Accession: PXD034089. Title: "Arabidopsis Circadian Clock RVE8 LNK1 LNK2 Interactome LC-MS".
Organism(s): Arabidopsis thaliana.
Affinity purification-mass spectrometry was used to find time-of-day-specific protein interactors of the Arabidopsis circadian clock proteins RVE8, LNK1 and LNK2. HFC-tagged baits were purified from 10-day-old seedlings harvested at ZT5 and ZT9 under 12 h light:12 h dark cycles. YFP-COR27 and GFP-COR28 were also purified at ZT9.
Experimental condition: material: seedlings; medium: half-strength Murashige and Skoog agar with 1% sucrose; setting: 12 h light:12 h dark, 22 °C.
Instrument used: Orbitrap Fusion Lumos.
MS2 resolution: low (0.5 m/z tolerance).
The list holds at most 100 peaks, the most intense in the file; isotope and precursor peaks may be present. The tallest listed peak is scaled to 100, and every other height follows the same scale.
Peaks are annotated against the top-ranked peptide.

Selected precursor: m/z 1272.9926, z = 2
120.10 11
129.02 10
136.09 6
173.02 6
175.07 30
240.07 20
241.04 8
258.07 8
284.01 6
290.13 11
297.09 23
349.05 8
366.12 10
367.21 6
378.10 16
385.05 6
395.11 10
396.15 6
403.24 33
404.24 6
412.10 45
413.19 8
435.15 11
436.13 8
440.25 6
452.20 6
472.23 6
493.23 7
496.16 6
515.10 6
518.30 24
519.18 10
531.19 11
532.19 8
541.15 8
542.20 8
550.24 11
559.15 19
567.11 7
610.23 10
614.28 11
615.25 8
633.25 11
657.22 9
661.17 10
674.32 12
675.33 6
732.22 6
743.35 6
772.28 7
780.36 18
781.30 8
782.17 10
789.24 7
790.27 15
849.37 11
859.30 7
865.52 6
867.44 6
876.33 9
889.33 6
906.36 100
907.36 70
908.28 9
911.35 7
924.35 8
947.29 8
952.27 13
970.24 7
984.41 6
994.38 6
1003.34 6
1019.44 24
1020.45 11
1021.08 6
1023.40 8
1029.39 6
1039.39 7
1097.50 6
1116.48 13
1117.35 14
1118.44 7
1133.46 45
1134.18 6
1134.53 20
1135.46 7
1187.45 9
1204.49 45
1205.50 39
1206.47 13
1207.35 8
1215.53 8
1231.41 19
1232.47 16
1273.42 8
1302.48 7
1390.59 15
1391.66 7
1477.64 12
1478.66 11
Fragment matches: y1 +R = 175.07 | y2 +D = 290.13 | y3 +L = 403.24 | y4 +D = 518.30 | y5 +D = 633.25 | y6 +F = 780.36 | y7 +S[Phospho] = 947.29 | y9 +IG = 1117.35 | y10 +N = 1231.41 | y11 +A = 1302.48 | b2 +EQ = 258.07 | b8 = 970.24 | y7-H3PO4 = 849.37 | y8-H3PO4 = 906.36 | y9-H3PO4 = 1019.44 | y10-H3PO4 = 1133.46 | y11-H3PO4 = 1204.49 | y12-H3PO4 = 1390.59 | y13-H3PO4 = 1477.64 | b2-H2O = 240.07 | b3-H2O = 297.09 | b4-H2O = 412.10 | b5-H2O = 559.15 | b6-H2O = 674.32 | b7-H2O = 789.24 | b7-NH3 = 790.27 | b8-H2O = 952.27 | b9-H2O = 1039.39 | a9 = 1029.39 | a10 = 1215.53 | imm(F) = 120.10 | imm(Y) = 136.09 | y3+i = 404.24 | y4+i = 519.18 | y6+i = 781.30 | y8-H3PO4+i = 907.36 | y9-H3PO4+i = 1020.45 | y9+i = 1118.44 | y11-H3PO4+i = 1205.50 | y10+i = 1232.47 | y12-H3PO4+i = 1391.66 | y13-H3PO4+i = 1478.66
Candidates: {"EQGDFDDYSWANIGS[Phospho]FDDLDR": "99%"}
Modified residues: phosphorylation on S15 | Calculated monoisotopic mass: 2543.9755 Da | Share of listed intensity explained: 63%